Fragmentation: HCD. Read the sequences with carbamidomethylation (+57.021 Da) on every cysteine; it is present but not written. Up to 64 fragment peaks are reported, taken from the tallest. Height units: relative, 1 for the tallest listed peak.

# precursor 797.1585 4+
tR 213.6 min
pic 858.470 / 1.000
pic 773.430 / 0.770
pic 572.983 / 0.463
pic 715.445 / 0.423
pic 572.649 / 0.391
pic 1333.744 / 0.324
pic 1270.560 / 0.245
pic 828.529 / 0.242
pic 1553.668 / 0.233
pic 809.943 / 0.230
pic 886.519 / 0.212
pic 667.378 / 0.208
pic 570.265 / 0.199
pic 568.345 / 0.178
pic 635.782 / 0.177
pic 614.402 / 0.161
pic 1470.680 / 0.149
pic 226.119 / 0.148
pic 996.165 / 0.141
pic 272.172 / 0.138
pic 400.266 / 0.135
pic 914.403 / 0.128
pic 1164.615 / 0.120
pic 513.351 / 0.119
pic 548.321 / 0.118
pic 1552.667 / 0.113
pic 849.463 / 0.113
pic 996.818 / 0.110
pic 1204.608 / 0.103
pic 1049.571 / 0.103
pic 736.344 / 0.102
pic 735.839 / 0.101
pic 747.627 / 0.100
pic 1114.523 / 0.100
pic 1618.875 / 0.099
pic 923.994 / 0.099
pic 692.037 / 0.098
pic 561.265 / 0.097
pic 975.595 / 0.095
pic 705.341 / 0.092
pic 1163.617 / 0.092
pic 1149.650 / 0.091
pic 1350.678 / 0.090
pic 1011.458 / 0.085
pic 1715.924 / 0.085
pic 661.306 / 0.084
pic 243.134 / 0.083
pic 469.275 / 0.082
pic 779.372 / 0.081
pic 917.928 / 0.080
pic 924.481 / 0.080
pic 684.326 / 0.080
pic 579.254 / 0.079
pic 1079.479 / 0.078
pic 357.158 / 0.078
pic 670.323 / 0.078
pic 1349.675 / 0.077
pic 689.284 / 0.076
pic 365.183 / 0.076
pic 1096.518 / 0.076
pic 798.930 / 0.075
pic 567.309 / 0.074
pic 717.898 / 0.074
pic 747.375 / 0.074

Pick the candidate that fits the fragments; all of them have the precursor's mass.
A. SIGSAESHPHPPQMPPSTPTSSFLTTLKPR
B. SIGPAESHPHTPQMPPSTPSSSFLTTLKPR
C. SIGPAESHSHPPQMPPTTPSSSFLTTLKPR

Answer: B

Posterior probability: 99%
Assigned peaks: 226.119 -> int. PQ, 272.172 -> y2, 357.158 -> int. PQM, 400.266 -> y3, 513.351 -> y4, 572.649 -> y16^3+, 572.983 -> y16^3+ 13C, 614.402 -> y5, 667.378 -> y12^2+, 670.323 -> b13^2+, 715.445 -> y6, 717.898 -> y13^2+, 735.839 -> b14^2+, 736.344 -> b14^2+ 13C, 779.372 -> b8, 809.943 -> y15^2+, 828.529 -> y7, 849.463 -> y16-H2O^2+, 858.470 -> y16^2+, 917.928 -> b18-H2O^2+, 923.994 -> y17^2+, 975.595 -> y8, 1096.518 -> b11-H2O, 1114.523 -> b11, 1149.650 -> y10, 1333.744 -> y12, 1470.680 -> b14, 1618.875 -> y15, 1715.924 -> y16